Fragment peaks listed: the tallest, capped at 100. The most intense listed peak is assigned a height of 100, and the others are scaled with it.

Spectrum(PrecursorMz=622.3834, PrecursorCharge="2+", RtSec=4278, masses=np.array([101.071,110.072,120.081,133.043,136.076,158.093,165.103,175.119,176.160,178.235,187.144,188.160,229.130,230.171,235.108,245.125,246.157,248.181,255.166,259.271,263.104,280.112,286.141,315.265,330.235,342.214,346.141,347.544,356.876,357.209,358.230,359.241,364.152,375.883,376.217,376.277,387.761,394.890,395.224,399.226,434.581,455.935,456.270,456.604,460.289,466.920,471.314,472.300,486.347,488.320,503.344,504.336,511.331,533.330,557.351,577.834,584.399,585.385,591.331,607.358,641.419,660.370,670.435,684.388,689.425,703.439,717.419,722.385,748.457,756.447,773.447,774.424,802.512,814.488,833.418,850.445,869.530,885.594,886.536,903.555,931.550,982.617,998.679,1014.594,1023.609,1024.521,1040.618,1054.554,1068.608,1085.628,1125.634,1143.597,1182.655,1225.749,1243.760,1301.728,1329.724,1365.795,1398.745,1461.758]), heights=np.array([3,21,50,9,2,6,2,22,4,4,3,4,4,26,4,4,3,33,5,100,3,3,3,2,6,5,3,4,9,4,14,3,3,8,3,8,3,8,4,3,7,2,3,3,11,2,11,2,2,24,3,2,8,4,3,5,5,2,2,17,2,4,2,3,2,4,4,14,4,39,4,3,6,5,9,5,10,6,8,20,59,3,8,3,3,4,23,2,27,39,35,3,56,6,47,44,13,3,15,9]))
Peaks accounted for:
| m/z | ion |
|---|---|
| 175.119 | y1 |
| 488.320 | y4 |
| 660.370 | y6 |
| 773.447 | y7 |
| 886.536 | y8 |
| 358.230 | b1 |
| 471.314 | b2 |
| 584.399 | b3 |
| 641.419 | b4 |
| 756.447 | b5 |
| 869.530 | b6 |
| 982.617 | b7 |
| 158.093 | y1-NH3 |
| 245.125 | y2-NH3 |
| 330.235 | a1 |
| 1243.760 | precursor |
| 101.071 | imm(Q) |
| 230.171 | tag ion |
Peptide: (tmt)-QLIGDILSR
Probability: 90%
Formula: C52[13C]4H99N14[15N]O16
Calculated mass: 1242.7499 Da
Precursor mass error: +1.9 ppm
Intensity explained: 22%
Backbone bonds with an ion: 8 of 8
Organism: Bacillus subtilis
Precursor neutral mass: 1242.752 Da

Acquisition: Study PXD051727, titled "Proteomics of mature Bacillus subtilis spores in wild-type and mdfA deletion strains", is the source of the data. In terms of species, the sample is from Bacillus subtilis PY79. Recorded for this sample: strain: PY79; material: mature spores; extract: high pH reversed-phase peptide fraction; fraction: 6. The protein sample was treated with trypsin for digestion. Data acquired on Orbitrap Fusion.